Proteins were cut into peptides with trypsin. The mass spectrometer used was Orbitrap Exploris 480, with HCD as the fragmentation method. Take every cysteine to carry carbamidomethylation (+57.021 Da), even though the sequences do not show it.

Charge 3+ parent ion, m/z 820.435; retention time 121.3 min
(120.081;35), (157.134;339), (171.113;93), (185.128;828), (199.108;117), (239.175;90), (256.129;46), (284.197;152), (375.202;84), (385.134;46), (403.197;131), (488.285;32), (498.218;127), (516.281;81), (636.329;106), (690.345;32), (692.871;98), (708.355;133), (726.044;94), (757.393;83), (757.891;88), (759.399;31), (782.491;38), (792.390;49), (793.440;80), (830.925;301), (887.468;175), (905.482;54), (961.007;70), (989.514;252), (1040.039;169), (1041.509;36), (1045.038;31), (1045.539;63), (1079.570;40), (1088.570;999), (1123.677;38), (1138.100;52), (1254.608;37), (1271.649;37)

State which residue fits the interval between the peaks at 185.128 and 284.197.
The spacing comes out at 99.069. That corresponds to valine (V), residue mass 99.068.

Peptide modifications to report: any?
Modifications to report: none.

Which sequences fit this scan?
1. ALVPTGFIFEIPEGFEGQVRPR, good, 90%

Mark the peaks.
1271.649 [y(11)] | 636.329 [y(11)^2+] | 692.871 [y(12)^2+] | 757.393 [y(13)^2+] | 830.925 [y(14)^2+] | 887.468 [y(15)^2+] | 961.007 [y(16)^2+] | 989.514 [y(17)^2+] | 1040.039 [y(18)^2+] | 1088.570 [y(19)^2+] | 726.044 [y(19)^3+] | 1138.100 [y(20)^2+] | 185.128 [b(2)] | 284.197 [b(3)] | 157.134 [a(2)] | 171.113 [internal PT-28] | 199.108 [internal PT] | 256.129 [internal PTG] | 403.197 [internal PTGF] | 516.281 [internal PTGFI] | 120.081 [imm(F)] | 757.891 [y(13)^2+ 13C]